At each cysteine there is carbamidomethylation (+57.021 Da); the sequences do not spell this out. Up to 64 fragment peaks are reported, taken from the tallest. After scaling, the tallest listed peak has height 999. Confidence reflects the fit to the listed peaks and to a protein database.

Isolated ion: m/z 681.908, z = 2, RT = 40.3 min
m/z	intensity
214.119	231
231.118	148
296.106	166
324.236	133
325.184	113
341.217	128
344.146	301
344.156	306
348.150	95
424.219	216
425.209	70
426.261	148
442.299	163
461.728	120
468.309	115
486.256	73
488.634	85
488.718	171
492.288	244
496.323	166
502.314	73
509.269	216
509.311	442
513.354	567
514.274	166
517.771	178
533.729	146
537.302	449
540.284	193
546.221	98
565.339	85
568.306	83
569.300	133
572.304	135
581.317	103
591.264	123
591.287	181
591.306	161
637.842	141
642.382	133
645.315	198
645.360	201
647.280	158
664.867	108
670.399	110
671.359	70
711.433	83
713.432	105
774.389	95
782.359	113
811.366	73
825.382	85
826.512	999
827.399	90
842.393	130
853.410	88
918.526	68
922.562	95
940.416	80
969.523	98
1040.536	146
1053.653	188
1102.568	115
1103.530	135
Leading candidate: (pyro)-QVVNILAEPIKR 99%
PTMs: cyclisation to pyroglutamate on the N-terminus | Cleavages seen: 6 of 11 | From protein: Major facilitator superfamily transporter (CCNA_02570, A0A0H3CAV4) | Species: Caulobacter vibrioides | Precursor neutral mass: 1361.801 Da | Order not fixed by the main ion series: Q1-V3, P9-R12
Annotation:
214.119	231	unassigned
231.118	148	unassigned
296.106	166	unassigned
324.236	133	unassigned
325.184	113	unassigned
341.217	128	internal NIL
344.146	301	unassigned
344.156	306	unassigned
348.150	95	unassigned
424.219	216	b(4)
425.209	70	unassigned
426.261	148	unassigned
442.299	163	unassigned
461.728	120	unassigned
468.309	115	unassigned
486.256	73	unassigned
488.634	85	unassigned
488.718	171	unassigned
492.288	244	unassigned
496.323	166	y(4)-17
502.314	73	unassigned
509.269	216	unassigned
509.311	442	a(5)
513.354	567	y(4)
514.274	166	unassigned
517.771	178	unassigned
533.729	146	unassigned
537.302	449	b(5)
540.284	193	unassigned
546.221	98	unassigned
565.339	85	unassigned
568.306	83	unassigned
569.300	133	unassigned
572.304	135	unassigned
581.317	103	unassigned
591.264	123	unassigned
591.287	181	unassigned
591.306	161	unassigned
637.842	141	unassigned
642.382	133	y(5)
645.315	198	unassigned
645.360	201	unassigned
647.280	158	unassigned
664.867	108	unassigned
670.399	110	unassigned
671.359	70	unassigned
711.433	83	unassigned
713.432	105	y(6)
774.389	95	unassigned
782.359	113	unassigned
811.366	73	unassigned
825.382	85	unassigned
826.512	999	y(7)
827.399	90	unassigned
842.393	130	unassigned
853.410	88	unassigned
918.526	68	unassigned
922.562	95	y(8)-17
940.416	80	unassigned
969.523	98	unassigned
1040.536	146	unassigned
1053.653	188	y(9)
1102.568	115	unassigned
1103.530	135	unassigned

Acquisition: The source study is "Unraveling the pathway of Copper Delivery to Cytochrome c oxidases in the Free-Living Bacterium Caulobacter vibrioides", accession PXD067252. Organism of origin: Caulobacter vibrioides NA1000. The digestion used trypsin. MS instrument: timsTOF Pro.